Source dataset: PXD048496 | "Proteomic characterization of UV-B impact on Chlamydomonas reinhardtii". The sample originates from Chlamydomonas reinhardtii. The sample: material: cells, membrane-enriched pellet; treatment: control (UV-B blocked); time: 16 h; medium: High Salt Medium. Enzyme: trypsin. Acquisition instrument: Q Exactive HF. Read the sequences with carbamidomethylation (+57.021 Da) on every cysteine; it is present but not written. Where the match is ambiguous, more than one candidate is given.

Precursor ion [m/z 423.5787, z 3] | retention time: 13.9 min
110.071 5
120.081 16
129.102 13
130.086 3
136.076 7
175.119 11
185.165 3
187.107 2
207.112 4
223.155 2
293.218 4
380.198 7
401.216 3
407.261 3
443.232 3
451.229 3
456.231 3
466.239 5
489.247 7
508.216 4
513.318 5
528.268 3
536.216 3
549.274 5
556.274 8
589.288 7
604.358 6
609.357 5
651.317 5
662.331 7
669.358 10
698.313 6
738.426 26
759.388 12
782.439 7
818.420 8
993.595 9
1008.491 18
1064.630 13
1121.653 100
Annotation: 175.119 [y1], 513.318 [y4], 738.426 [y6], 993.595 [y8], 1064.630 [y9], 1121.653 [y10], 120.081 [imm F]
Putative peptide: FGAVRPQPLQR [0.98]
Mods: none; Calculated monoisotopic mass: 1267.7149 Da; Error: -0.5 ppm; Cleavages seen: 6 of 10; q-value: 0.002; From protein: Elongator complex protein 1 (CHLRE_08g372500v5, A0A2K3DHB5); Species: Chlamydomonas reinhardtii; Neutral mass: 1267.714 Da; Order not shown by the fragments: V4-R5, P6-Q7, P8-Q10